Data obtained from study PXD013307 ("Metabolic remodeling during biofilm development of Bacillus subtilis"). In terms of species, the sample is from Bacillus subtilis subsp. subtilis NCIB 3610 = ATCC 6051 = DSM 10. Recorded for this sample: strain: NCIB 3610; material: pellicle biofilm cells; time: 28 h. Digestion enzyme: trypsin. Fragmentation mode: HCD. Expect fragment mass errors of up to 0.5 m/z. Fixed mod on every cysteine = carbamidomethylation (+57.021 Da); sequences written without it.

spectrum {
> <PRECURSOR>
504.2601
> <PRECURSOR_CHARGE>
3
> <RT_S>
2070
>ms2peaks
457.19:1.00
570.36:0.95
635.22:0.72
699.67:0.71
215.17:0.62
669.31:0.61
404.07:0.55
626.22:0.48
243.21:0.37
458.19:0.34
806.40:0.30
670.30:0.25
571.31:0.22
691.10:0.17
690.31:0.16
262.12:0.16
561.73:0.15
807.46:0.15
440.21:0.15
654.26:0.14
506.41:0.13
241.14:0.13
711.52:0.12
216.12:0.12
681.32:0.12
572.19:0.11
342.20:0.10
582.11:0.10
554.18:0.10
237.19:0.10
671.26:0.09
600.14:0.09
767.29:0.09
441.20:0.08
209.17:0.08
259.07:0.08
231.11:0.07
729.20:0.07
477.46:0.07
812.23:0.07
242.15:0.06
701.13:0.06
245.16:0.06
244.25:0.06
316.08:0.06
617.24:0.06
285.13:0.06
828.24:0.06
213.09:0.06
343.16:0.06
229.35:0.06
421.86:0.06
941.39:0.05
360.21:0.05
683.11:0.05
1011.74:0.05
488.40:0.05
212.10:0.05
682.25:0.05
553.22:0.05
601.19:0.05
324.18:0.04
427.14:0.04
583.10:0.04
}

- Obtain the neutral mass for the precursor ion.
  1509.758 Da = 3 × (m/z − 1.00728).

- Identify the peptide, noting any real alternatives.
  LEEEGFHVIPNAR
Reliability: secure, 99%

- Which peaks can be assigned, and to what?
  - a2+, 215.17
- b2+, 243.21
- y3-H2O+, 342.20
- y3+, 360.21
- y7++, 404.07
- b7++, 421.86
- y4-NH3+, 440.21
- y4+, 457.19
- y4+ isotope, 458.19
- y8++, 477.46
- y5-NH3+, 553.22
- y10-NH3++ or y10-H2O++, 561.73
- y5+ or y10++, 570.36
- y11++, 635.22
- y6+, 669.31
- y6+ isotope, 670.30
- y12-H2O++, 690.31
- y12++, 699.67
- y7+, 806.40
- y7+ isotope, 807.46
- b8+, 941.39

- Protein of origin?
  Formate-dependent phosphoribosylglycinamide formyltransferase (purT, P39771), residues 86 to 98.

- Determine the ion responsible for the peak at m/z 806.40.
  m/z: 806.40 | Ion: y7+ | Description: the last 7 residues (HVIPNAR), charge 1+